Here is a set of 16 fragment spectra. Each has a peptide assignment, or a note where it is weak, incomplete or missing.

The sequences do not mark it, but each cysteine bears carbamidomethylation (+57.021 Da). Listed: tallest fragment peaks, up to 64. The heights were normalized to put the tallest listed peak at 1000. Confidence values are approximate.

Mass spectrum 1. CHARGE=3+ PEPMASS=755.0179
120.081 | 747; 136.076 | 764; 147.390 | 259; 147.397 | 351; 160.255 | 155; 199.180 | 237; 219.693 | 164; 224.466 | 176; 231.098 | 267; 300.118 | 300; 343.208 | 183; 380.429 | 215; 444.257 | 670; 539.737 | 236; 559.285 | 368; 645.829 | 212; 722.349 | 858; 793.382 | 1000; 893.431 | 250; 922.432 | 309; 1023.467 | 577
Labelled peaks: 793.382 is y7, 722.349 is y6, 136.076 is imm(Y), 120.081 is imm(F), 444.257 is y4, 1023.467 is y9, 559.285 is y5, 922.432 is y8, 300.118 is b3-H2O, 231.098 is TE internal, 343.208 is y3
Interpretation: STEYILEFAGETEAYDTPAR
Confidence: 90%
Other possibilities: -
PTMs: none
Precursor error: -0.4 ppm
Protein match: SID1 transmembrane family member 1-like (LOC113498747, A0A7E5W230)

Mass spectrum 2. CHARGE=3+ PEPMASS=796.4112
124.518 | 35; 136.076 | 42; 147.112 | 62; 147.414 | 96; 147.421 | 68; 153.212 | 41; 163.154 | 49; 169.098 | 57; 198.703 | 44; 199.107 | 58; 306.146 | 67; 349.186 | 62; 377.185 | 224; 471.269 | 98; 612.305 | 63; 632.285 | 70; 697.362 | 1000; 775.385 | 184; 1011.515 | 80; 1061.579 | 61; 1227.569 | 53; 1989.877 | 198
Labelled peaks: 697.362 is y7, 377.185 is b4-H2O, 471.269 is y5, 1011.515 is y10, 306.146 is b3-H2O, 349.186 is y7^2, 1061.579 is b11, 199.107 is a2, 169.098 is PA internal
Interpretation: EPPALPLSNAAVESNTVPEAGAPR
Confidence: 60%
Other possibilities: none of these (40%)

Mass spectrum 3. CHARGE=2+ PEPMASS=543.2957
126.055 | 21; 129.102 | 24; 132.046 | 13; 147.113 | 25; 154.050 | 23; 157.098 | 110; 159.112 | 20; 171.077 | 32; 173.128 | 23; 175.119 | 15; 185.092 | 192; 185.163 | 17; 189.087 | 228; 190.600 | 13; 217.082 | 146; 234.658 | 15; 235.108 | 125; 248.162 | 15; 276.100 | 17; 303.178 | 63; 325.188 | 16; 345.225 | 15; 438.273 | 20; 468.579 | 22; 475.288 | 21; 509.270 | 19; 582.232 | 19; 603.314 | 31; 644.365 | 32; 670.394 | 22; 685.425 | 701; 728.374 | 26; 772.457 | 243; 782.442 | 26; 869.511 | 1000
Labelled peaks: 869.511 is y8, 685.425 is y6, 772.457 is y7, 189.087 is a2, 185.092 is PS internal, 217.082 is b2, 157.098 is PS-CO internal, 147.113 is y1, 129.102 is y1-H2O, 475.288 is y4, 438.273 is PLNL internal, 509.270 is PSPLN internal, 325.188 is PLN internal, 248.162 is y2
Interpretation: SEPSPLNLTK
Confidence: 99%
Other possibilities: -
PTMs: none
Precursor error: +0.4 ppm

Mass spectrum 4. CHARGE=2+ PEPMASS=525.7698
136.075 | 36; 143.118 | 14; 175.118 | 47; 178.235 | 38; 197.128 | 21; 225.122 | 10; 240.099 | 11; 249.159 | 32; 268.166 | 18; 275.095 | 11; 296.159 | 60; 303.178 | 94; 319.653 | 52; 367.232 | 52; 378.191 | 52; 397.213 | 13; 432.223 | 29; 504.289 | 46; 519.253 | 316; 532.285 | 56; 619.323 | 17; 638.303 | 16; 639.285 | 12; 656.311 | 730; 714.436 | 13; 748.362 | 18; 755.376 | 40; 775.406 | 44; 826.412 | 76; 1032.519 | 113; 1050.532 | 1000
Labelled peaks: 1050.532 is precursor, 656.311 is y5, 519.253 is y4, 303.178 is y2, 826.412 is y7, 296.159 is b3, 532.285 is b5, 319.653 is y5-H2O^2, 378.191 is y6^2, 175.118 is y1, 504.289 is a5, 755.376 is y6, 432.223 is y3, 197.128 is a2, 748.362 is b7, 268.166 is a3, 619.323 is b6, 638.303 is y5-H2O, 639.285 is y5-NH3, 225.122 is b2
Interpretation: (-17.03)-QLAVHSEQR
Confidence: 99%
Other possibilities: -
PTMs: cyclisation to pyroglutamate on the N-terminus
Precursor error: -0.3 ppm
Protein match: Ribosome-binding protein 1-like isoform X1 (LOC113504836, A0A7E5WSG9)

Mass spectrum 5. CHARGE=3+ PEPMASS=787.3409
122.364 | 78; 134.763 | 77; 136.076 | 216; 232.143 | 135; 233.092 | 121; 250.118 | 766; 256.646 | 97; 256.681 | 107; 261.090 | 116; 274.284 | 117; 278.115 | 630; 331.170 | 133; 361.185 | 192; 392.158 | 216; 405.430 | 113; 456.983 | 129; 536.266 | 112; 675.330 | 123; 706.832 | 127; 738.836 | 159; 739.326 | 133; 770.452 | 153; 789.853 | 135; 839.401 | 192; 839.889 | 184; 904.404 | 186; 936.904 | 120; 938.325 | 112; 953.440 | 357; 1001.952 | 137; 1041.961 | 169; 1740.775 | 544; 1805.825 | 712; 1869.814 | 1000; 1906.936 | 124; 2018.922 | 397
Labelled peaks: 1869.814 is y15, 250.118 is a2, 278.115 is b2, 1740.775 is y14, 2018.922 is y17-CH4SO, 136.076 is imm(Y), 392.158 is b3, 361.185 is y3, 1041.961 is y17^2, 738.836 is y12^2, 232.143 is y2, 706.832 is y12-CH4SO^2, 261.090 is b2-NH3
Interpretation: NYNVEYTPDEQVM(+15.99)REDEGR
Confidence: 90%
Other possibilities: -
PTMs: oxidation on M13
Precursor error: -0.6 ppm
Protein match: IST1 homolog (LOC113502319, A0A7E5WGZ8)

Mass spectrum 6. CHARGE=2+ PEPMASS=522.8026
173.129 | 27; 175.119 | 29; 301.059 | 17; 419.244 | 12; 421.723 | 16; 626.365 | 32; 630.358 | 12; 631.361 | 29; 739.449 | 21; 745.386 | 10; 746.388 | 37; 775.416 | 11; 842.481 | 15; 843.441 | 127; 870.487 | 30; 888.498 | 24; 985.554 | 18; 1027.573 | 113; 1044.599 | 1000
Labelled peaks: 1044.599 is precursor, 626.365 is b5, 870.487 is b7, 175.119 is y1, 888.498 is y7, 739.449 is b6, 419.244 is y3, 775.416 is y6
Interpretation: RLQVEIMR
Confidence: 90%
Other possibilities: -
PTMs: none
Precursor error: -0.3 ppm

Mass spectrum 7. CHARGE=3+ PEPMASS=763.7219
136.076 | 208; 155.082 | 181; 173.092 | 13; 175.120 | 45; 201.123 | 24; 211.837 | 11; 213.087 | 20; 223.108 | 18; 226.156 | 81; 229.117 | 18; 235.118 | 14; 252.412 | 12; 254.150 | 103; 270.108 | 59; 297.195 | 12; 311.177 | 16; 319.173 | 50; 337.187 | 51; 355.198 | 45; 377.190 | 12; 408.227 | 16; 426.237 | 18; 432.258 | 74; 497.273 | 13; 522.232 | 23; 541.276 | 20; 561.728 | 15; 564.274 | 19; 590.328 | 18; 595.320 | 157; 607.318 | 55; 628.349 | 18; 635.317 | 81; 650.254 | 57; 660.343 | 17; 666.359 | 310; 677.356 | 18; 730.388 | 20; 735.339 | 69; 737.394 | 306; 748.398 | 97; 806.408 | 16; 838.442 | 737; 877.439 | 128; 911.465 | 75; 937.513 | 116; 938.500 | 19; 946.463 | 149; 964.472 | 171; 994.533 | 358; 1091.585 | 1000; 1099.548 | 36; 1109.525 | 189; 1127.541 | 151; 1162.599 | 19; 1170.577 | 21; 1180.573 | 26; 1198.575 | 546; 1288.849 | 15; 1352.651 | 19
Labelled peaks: 1091.585 is y11, 838.442 is y8, 1198.575 is b11, 994.533 is y10, 666.359 is y6, 737.394 is y7, 136.076 is imm(Y), 1109.525 is b10-H2O, 155.082 is PG internal, 964.472 is b9, 595.320 is y5, 1127.541 is b10, 946.463 is b9-H2O, 877.439 is b8, 937.513 is y9, 254.150 is PGV internal, 748.398 is b7, 635.317 is b6, 432.258 is y4, 270.108 is b3-H2O, 607.318 is a6, 319.173 is y3, 355.198 is PGVT internal, 175.120 is y1, 1099.548 is a10, 1180.573 is b11-H2O, 201.123 is VT internal, 522.232 is b5, 1170.577 is a11, 730.388 is b7-H2O, 1352.651 is b13, 564.274 is b10^2, 426.237 is PGVTA internal, 590.328 is PHLLE internal, 235.118 is PH internal, 173.092 is TA internal, 497.273 is PGVTAA internal
Interpretation: ASEPHLLESYAPGVTAAYIGSR
Confidence: 99%
Other possibilities: -
PTMs: none
Precursor error: +0.1 ppm
Protein match: Exportin-7-B isoform X1 (LOC113505558, A0A7E5WTJ2)

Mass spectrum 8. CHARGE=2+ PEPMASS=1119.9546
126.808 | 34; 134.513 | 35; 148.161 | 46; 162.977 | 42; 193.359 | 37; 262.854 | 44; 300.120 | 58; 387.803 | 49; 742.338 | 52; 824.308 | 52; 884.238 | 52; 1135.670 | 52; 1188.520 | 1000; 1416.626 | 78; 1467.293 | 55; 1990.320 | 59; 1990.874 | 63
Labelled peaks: 1188.520 is y10, 1416.626 is y12, 300.120 is PSD internal, 742.338 is y6
Interpretation: SSEM(+15.99)GDAEDIPSDFFDDFAK
Confidence: 60%
Other possibilities: none of these (40%)

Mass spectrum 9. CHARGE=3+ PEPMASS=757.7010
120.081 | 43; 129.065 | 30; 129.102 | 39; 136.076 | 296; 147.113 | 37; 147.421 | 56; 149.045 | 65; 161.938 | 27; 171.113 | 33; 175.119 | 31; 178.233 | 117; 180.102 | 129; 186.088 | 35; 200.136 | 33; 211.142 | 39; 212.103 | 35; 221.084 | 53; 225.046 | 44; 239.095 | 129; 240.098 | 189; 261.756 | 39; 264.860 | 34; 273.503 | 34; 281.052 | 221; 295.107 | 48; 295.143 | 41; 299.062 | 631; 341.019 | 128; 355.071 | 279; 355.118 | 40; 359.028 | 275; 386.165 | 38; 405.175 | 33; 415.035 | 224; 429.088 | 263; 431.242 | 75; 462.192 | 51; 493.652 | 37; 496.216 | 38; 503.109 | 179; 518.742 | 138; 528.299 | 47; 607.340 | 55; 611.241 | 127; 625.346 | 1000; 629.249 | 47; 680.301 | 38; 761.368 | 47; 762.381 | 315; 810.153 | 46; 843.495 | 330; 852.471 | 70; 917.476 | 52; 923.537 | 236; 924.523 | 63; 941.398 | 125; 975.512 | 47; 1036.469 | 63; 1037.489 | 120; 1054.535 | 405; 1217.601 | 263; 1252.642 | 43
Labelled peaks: 625.346 is y5, 1054.535 is y9, 136.076 is imm(Y), 1217.601 is y10, 240.098 is b2-NH3, 611.241 is b5-H2O, 941.398 is b8, 431.242 is y3, 852.471 is y7, 1036.469 is b9-H2O, 528.299 is y4, 629.249 is b5, 120.081 is imm(F), 129.102 is y1-H2O, 386.165 is b3, 496.216 is b4-H2O, 147.113 is y1
Interpretation: QQEQDPTNLYMANLPPHFK
Confidence: 99%
Other possibilities: -
PTMs: none
Precursor error: +1.0 ppm

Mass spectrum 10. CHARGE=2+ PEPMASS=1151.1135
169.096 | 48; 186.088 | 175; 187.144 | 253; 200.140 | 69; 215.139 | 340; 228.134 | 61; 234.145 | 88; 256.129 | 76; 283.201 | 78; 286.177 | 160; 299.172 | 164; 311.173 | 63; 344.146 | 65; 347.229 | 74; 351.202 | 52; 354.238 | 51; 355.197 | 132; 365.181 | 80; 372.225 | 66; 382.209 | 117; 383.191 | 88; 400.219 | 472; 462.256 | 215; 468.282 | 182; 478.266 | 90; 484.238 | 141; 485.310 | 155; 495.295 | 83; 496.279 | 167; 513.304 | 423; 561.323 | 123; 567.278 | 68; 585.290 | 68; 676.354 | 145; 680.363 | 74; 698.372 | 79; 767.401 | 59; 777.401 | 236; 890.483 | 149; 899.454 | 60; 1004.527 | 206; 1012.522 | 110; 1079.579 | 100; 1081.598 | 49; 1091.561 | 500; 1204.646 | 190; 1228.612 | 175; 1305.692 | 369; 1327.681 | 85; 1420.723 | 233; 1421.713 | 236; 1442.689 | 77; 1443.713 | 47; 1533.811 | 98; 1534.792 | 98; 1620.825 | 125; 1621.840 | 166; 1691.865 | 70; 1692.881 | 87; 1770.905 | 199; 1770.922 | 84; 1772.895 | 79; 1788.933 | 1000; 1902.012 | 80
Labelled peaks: 1788.933 is y17, 1091.561 is y10, 400.219 is b4, 513.304 is b5, 1305.692 is y12, 215.139 is b2, 187.144 is a2, 777.401 is y7, 1420.723 is y13, 462.256 is y4, 1004.527 is y9, 1770.905 is y17-H2O, 1204.646 is y11, 186.088 is AN internal, 496.279 is b5-NH3, 1621.840 is y15 13C, 299.172 is LAN internal, 286.177 is b3, 485.310 is a5, 890.483 is y8, 676.354 is y6, 484.238 is PASLD internal, 1620.825 is y15, 561.323 is y5, 382.209 is b4-H2O, 1079.579 is b11-H2O, 1533.811 is y14, 234.145 is y2, 383.191 is b4-NH3, 1692.881 is y16 13C, 495.295 is b5-H2O, 1902.012 is y18, 256.129 is PAS internal, 347.229 is y3, 1691.865 is y16, 200.140 is NL-CO internal, 585.290 is PASLDT internal, 372.225 is a4, 228.134 is NL internal, 767.401 is y14^2, 169.096 is PA internal
Interpretation: TLANLPASLDTLSNLTDVDLSK
Confidence: 99%
Other possibilities: -
PTMs: none
Precursor error: +0.6 ppm
Protein match: Protein flightless-1 (LOC113502210, A0A7E5WH38)

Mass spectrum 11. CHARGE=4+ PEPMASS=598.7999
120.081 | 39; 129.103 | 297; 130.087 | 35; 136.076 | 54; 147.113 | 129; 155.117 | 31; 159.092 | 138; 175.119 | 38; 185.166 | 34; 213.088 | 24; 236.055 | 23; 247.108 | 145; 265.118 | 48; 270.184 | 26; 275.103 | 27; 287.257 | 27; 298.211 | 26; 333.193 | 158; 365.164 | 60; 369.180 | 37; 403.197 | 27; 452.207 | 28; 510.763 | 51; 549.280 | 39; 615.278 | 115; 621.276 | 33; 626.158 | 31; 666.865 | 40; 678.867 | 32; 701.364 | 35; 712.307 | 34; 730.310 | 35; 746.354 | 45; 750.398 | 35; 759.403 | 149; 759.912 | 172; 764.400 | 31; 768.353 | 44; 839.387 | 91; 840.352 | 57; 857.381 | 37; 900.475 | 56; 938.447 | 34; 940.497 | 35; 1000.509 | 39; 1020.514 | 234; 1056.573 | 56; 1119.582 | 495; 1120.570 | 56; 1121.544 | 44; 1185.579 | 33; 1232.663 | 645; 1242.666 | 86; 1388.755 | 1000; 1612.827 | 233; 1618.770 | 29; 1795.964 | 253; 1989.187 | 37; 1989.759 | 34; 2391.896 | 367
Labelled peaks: 1388.755 is y12, 1232.663 is y10, 1119.582 is y9, 129.103 is y1-H2O, 1020.514 is y8, 759.912 is y13^2 13C, 333.193 is y2, 759.403 is y13^2, 159.092 is imm(W), 147.113 is y1, 615.278 is b5-H2O, 365.164 is b6-H2O^2, 136.076 is imm(Y), 510.763 is y8^2, 265.118 is a2, 857.381 is b7-H2O, 130.087 is y1-NH3, 750.398 is y13-H2O^2, 730.310 is b6-NH3, 275.103 is b2-H2O, 403.197 is b3-H2O, 270.184 is GVI internal, 213.088 is PD internal
Interpretation: EYKPDNQEGVIVTDRESVWK
Confidence: 90%
Other possibilities: -
PTMs: none
Precursor error: -0.1 ppm
Protein match: Probable cytosolic iron-sulfur protein assembly protein Ciao1 (LOC113504425, A0A7E5WPA0)

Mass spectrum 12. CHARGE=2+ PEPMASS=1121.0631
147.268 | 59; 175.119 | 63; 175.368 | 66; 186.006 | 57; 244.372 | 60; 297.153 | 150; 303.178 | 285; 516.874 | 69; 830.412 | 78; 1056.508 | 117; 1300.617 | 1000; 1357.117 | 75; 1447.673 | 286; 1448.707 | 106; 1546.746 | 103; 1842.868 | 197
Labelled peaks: 1300.617 is y11, 1447.673 is y12, 303.178 is y2, 1842.868 is y16, 297.153 is PAQ internal, 1056.508 is y9, 1546.746 is y13, 830.412 is y7, 175.119 is y1
Interpretation: GVLEPAQVFPFPEPLSDDQR
Confidence: 90%
Other possibilities: -
PTMs: none
Precursor error: +0.1 ppm
Protein match: Very long-chain specific acyl-CoA dehydrogenase, mitochondrial (LOC113500974, A0A7E5WBC8)

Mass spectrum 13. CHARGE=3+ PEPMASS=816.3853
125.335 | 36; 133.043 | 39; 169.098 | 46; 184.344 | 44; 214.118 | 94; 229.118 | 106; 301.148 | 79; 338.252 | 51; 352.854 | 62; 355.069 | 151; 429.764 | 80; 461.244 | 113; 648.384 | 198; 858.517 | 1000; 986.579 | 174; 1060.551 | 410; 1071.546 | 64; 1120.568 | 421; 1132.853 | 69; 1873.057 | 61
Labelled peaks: 858.517 is y8, 648.384 is y6, 986.579 is y10, 229.118 is LD internal, 214.118 is GVG internal, 429.764 is y8^2, 169.098 is AP internal, 133.043 is imm(C(cam))
Interpretation: NSSVSHELDCATCGAPLGVGIFR
Confidence: 60%
Other possibilities: none of these (40%)

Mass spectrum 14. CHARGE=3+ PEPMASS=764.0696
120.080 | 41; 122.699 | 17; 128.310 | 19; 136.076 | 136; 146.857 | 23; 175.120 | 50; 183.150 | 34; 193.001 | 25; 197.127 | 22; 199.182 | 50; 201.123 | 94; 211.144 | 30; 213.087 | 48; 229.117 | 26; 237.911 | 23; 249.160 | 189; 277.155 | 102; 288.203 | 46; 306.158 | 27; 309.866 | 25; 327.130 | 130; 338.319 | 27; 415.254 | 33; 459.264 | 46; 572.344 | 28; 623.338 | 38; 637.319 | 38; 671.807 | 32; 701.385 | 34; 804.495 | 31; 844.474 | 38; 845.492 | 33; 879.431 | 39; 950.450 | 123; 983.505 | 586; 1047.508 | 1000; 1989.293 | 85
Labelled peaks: 1047.508 is y9, 983.505 is y9-CH4SO, 249.160 is a2, 136.076 is imm(Y), 327.130 is PDN internal, 950.450 is y8, 277.155 is b2, 201.123 is LS internal, 175.120 is y1, 213.087 is PD internal, 459.264 is b4-H2O, 879.431 is y7, 637.319 is y5, 183.150 is LP-CO internal, 415.254 is SLLT internal, 804.495 is b7, 211.144 is LP internal, 572.344 is b5-H2O, 306.158 is y2
Interpretation: YLLSLLTPDNLPANQM(+15.99)LAMR
Confidence: 85%
Other possibilities: none of these (15%)
PTMs: oxidation on M16
Precursor error: +0.4 ppm
Protein match: Phospholipase A-2-activating protein (LOC113502317, A0A7E5WG13)

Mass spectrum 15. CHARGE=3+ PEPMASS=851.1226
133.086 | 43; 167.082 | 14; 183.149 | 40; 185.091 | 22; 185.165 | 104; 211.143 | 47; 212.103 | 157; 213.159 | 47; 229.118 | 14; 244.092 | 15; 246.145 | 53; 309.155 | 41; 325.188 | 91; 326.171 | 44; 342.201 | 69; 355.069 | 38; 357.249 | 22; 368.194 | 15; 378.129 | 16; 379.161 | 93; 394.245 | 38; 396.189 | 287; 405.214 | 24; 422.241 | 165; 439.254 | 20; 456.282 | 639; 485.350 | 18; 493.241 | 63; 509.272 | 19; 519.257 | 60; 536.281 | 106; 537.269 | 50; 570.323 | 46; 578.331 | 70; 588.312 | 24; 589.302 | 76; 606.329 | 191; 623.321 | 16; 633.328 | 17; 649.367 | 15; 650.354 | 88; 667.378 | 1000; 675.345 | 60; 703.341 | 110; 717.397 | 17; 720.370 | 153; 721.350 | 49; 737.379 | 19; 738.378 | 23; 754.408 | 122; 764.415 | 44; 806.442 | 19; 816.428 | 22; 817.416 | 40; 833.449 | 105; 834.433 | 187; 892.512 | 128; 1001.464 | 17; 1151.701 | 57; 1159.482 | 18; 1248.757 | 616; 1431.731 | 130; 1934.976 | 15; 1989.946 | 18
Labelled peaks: 1248.757 is y11, 185.165 is a2, 342.201 is b3, 1151.701 is y10, 213.159 is b2, 357.249 is y3, 485.350 is y4
Interpretation: VIEVQDFDDLEPPVEVELKPIK
Confidence: 90%
Other possibilities: -
PTMs: none
Precursor error: -0.4 ppm
Protein match: Nesprin-1-like isoform X1 (LOC113497210, A0A7E5VVT2)

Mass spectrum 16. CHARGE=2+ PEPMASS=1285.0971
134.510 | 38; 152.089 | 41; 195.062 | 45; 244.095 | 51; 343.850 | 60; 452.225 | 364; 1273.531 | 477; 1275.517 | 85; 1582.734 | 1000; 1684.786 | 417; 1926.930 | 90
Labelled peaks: 1582.734 is y15, 1273.531 is y12, 452.225 is y4, 244.095 is NE internal
Interpretation: VNEDSVEITPLVGAFCGVDDGYGR
Confidence: 60%
Other possibilities: none of these (40%)

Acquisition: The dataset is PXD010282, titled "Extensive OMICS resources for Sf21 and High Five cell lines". Organisms in this study: Spodoptera frugiperda and Trichoplusia ni. Digestion enzyme: trypsin. The peak lists were processed by MaxQuant, which moves fragments of known charge to their 1+ m/z.